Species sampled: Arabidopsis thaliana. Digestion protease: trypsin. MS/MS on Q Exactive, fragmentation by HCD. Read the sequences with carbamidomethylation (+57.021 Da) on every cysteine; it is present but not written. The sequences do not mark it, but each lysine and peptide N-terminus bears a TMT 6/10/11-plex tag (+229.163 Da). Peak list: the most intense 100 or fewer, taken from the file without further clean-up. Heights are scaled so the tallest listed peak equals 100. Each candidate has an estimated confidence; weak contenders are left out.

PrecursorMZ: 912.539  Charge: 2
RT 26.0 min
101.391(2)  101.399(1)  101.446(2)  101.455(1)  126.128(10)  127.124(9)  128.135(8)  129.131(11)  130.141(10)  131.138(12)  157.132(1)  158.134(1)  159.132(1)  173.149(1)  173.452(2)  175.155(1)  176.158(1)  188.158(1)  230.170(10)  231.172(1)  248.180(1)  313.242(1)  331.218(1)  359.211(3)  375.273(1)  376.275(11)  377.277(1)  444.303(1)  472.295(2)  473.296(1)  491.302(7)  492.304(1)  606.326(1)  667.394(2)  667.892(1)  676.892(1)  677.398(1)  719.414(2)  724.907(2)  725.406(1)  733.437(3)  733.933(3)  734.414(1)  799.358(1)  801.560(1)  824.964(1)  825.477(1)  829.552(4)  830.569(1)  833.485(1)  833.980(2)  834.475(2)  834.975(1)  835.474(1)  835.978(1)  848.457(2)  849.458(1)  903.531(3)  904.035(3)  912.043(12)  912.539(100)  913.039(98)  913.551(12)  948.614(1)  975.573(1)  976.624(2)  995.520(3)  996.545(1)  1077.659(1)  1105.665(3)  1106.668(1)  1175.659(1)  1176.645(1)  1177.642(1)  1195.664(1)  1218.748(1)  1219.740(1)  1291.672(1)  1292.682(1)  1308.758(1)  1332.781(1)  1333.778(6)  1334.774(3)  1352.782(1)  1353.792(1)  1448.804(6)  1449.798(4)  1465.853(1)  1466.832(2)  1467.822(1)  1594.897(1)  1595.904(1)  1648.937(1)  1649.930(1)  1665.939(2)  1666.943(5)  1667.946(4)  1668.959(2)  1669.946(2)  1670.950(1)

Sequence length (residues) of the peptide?
A total of 9 residues.

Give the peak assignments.
376.275 y1 | 491.302 y2 | 606.326 y3 | 719.414 y4 | 848.457 y5 | 995.520 y6 | 1352.782 y7 | 676.892 y7^2 | 1465.853 y8 | 733.437 y8^2 | 359.211 b1 | 472.295 b2 | 829.552 b3 | 976.624 b4 | 1105.665 b5 | 1218.748 b6 | 1333.778 b7 | 667.394 b7^2 | 1448.804 b8 | 724.907 b8^2 | 331.218 a1 | 444.303 a2 | 801.560 a3 | 903.531 prec-18^2 | 912.539 prec^2 | 230.170 intact tag | 126.128 reporter | 127.124 reporter | 128.135 reporter | 129.131 reporter | 130.141 reporter | 131.138 reporter | 231.172 intact tag M+1 | 377.277 y1 M+1 | 473.296 b2 M+1 | 492.304 y2 M+1 | 667.892 b7^2 M+1 | 677.398 y7^2 M+1 | 725.406 b8^2 M+1 | 733.933 y8^2 M+1 | 849.458 y5 M+1 | 904.035 prec-18^2 M+1 | 913.039 prec^2 M+1 | 1106.668 b5 M+1 | 1334.774 b7 M+1 | 1353.792 y7 M+1 | 1449.798 b8 M+1

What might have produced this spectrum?
EIKFELDDK, 99%

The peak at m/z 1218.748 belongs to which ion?
The peak at m/z 1218.748 belongs to b6, i.e. the first 6 residues (EIKFEL), charge 1+.

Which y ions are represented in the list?
y1, y2, y3, y4, y5, y6, y7 and y8.